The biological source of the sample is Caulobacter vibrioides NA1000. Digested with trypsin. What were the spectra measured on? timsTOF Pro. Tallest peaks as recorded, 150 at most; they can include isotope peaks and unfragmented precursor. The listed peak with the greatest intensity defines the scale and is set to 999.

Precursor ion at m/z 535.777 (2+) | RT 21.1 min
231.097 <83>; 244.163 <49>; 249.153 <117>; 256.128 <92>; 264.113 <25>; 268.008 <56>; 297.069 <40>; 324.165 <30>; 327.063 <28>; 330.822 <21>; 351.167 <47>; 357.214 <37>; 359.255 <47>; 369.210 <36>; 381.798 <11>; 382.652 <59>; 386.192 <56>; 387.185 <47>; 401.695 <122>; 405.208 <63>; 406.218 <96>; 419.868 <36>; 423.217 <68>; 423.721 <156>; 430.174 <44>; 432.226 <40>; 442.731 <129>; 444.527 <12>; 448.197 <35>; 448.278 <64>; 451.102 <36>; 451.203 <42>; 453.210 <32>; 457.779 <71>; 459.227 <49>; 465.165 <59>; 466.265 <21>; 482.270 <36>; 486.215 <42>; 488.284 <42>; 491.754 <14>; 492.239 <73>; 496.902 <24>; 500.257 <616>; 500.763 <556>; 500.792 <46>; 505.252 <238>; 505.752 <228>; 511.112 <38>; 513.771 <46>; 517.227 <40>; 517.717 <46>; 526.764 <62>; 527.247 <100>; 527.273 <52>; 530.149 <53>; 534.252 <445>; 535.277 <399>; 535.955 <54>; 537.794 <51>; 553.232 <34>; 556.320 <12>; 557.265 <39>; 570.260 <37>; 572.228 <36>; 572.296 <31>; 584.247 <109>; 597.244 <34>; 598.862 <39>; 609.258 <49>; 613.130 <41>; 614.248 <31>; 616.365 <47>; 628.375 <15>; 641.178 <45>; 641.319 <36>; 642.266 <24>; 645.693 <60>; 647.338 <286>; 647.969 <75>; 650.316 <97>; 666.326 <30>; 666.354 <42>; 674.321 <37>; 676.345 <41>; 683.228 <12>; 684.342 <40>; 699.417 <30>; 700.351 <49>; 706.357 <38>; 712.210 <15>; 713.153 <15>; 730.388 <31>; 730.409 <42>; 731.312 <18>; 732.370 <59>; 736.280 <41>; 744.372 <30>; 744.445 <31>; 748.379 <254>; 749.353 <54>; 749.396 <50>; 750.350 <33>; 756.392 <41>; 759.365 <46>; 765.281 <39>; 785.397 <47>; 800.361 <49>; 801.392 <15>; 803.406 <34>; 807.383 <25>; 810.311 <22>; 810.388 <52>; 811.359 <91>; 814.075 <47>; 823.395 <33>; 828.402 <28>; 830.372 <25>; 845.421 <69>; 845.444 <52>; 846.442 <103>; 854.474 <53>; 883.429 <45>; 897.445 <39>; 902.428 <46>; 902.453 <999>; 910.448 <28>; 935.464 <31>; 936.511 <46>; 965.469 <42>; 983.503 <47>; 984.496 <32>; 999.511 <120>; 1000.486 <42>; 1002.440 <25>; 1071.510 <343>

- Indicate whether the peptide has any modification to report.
  No modification to report.

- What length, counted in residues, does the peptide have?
  10 residues in total.

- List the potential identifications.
  APGPTLETER
Chance of being right: 0.99
Also possible: nothing close

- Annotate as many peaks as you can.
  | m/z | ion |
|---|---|
| 405.21 | y3 |
| 647.34 | y5 |
| 324.17 | y5^2 |
| 748.38 | y6 |
| 845.44 | y7 |
| 423.22 | y7^2 |
| 902.45 | y8 |
| 999.51 | y9 |
| 500.26 | y9^2 |
| 666.35 | b7 |
| 517.23 | y4-NH3 |
| 730.39 | y6-H2O |
| 828.40 | y7-NH3 |
| 442.73 | y8-H2O^2 |
| 749.40 | b8-H2O |
| 526.76 | p-H2O^2 |
| 527.27 | p-NH3^2 |
| 256.13 | internal GPT |
| 369.21 | internal GPTL |
| 466.27 | internal PGPTL |
| 500.76 | y9^2+i |

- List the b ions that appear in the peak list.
  b7.

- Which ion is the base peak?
  Peak at m/z 902.453, assigned y8: the last 8 residues (GPTLETER), charge 1+.